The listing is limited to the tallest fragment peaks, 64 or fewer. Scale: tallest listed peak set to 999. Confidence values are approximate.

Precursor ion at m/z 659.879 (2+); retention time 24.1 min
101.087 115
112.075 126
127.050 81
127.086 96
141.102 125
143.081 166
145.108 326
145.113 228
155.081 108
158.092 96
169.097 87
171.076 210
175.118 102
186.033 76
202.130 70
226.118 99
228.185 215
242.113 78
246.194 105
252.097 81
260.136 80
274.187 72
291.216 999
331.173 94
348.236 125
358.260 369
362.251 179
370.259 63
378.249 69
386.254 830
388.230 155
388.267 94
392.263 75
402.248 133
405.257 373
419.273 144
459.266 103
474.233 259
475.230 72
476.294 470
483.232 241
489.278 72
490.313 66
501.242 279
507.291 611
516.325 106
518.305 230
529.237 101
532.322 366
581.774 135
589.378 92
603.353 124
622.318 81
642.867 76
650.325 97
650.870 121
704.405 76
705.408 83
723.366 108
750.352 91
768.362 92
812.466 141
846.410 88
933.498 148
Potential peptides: {"(+42.01)-AK(+144.10)PLTDSEK(+144.10)": "confident, 99%"}
Mods: acetylation on the N-terminus, an iTRAQ 4-plex tag on K2 and an iTRAQ 4-plex tag on K9
Formula: C52[13C]6H99N13[15N]2O19
Share of listed intensity explained: 35%
Backbone bonds with an ion: 6 of 8
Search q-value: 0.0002
Protein match: Glycogen phosphorylase, brain form (PYGB, P11216)
Protein positions: 2-10
Residues whose order the peaks leave open: P3-L4, S7-E8
Marked peaks: 274.187: y1-NH3, 291.216: y1, 358.260: a2, 386.254: b2, 402.248: y2-H2O, 489.278: y3-H2O, 507.291: y3, 603.353: y8^2, 622.318: y4, 650.870: precursor-H2O^2, 723.366: y5, 812.466: b6, 933.498: y7

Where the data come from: Organism(s): Homo sapiens. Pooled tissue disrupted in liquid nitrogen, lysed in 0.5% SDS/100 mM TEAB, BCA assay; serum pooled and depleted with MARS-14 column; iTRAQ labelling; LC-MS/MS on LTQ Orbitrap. The sample: material: brain vessel tissue; groups in itraq mix: control and three intracranial aneurysm subgroups (pooled). The protein sample was treated with trypsin for digestion. Spectra from LTQ Orbitrap, fragmentation method HCD.